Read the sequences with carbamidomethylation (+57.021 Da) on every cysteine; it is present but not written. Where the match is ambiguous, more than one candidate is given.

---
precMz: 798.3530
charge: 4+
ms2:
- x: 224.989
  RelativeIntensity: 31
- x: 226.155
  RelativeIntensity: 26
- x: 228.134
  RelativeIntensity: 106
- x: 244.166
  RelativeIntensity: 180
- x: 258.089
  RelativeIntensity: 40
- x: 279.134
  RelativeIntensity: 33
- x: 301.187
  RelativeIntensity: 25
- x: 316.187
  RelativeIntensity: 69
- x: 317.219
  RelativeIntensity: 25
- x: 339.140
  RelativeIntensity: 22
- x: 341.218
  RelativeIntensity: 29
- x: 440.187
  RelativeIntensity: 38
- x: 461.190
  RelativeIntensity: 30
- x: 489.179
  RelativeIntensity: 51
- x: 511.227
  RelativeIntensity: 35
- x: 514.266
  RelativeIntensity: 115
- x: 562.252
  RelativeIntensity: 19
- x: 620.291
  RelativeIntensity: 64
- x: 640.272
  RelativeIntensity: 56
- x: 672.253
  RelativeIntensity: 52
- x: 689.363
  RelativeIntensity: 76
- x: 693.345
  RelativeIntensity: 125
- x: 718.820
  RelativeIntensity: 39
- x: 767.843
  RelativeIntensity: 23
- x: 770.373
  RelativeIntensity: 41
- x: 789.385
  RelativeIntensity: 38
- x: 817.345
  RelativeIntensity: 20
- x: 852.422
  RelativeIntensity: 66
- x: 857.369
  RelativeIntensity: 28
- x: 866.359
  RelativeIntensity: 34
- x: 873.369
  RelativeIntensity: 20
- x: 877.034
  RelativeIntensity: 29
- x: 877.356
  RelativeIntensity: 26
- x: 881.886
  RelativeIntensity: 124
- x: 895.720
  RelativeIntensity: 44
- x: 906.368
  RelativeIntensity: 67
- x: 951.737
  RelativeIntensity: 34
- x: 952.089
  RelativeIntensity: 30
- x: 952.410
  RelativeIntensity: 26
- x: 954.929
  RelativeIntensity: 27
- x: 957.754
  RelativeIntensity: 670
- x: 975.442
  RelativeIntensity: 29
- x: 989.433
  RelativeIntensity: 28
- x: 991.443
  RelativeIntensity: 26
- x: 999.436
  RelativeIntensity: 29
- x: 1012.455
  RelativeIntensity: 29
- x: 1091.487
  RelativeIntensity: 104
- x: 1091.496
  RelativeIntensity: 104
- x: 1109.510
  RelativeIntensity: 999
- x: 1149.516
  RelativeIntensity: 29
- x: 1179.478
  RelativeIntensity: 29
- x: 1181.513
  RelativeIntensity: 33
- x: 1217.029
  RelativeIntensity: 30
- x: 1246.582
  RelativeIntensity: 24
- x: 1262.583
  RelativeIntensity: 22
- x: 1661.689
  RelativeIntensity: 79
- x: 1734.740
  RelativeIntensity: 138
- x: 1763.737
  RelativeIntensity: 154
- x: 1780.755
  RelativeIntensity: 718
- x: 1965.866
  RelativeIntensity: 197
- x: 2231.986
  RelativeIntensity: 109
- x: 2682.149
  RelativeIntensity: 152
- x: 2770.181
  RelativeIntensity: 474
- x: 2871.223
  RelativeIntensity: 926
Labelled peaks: none
Candidate sequences: no peptide assigned
Precursor neutral mass: 3189.383 Da

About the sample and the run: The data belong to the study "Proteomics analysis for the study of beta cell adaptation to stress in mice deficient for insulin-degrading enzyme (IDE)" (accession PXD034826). Organism: Mus musculus. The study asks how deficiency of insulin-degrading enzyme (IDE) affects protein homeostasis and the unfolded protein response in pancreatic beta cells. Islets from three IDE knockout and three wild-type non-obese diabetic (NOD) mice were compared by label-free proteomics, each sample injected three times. Protein cleavage by trypsin. MS instrument: timsTOF. Fragment m/z values are singly charged equivalents where a charge could be assigned, and as recorded otherwise.